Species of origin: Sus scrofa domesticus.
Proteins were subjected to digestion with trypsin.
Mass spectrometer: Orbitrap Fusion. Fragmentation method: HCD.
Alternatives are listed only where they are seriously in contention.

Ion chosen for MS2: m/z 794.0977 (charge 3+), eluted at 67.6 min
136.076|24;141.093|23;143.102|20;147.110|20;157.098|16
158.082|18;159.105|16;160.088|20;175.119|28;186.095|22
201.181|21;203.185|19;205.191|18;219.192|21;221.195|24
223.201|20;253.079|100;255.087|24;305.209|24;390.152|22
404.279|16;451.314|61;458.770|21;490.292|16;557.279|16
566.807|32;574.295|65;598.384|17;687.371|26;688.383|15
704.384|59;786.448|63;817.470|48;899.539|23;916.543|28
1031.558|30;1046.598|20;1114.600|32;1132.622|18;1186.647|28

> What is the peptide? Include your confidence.
* [iTRAQ8plex]-GQVDLVDTMAFLVIPNSTR, probability 99%

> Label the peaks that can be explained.
y1 175.119, y5 574.295, y6 687.371, y7 786.448, y8 899.539, y9 1046.598, b2 490.292, b4 704.384, b5 817.470, b6 916.543, b7 1031.558, b8 1132.622, b8-H2O 1114.600